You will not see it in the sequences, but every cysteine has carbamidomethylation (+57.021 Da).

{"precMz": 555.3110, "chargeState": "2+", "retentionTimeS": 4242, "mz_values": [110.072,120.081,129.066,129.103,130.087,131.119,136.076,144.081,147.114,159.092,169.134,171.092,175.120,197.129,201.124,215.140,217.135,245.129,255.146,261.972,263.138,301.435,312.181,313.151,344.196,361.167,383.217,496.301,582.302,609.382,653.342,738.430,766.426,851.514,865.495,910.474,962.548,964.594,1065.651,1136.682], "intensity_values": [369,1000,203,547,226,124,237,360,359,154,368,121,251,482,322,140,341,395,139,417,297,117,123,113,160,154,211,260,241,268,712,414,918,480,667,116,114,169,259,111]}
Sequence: FPVIAYFPR, 99%
Error: +0.4 ppm; Explained intensity: 48%; Backbone bonds with an ion: 6 of 8; Species: Danio rerio; Cleavage: one end was not made by the enzyme; Order taken from the database: Y6-P8
Peak identities: 120.081 -> imm F, 136.076 -> imm Y, 169.134 -> int. PV-CO, 175.120 -> y1, 197.129 -> int. PV, 217.135 -> a2, 245.129 -> b2, 255.146 -> y2-NH3, 344.196 -> b3, 582.302 -> y4, 653.342 -> y5, 766.426 -> y6, 865.495 -> y7, 962.548 -> y8

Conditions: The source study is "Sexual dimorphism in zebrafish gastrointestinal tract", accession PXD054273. The sample was taken from Danio rerio. The sample: material: gastrointestinal tract. For digestion, trypsin was used. Acquisition details: instrument Q Exactive HF, fragmentation HCD.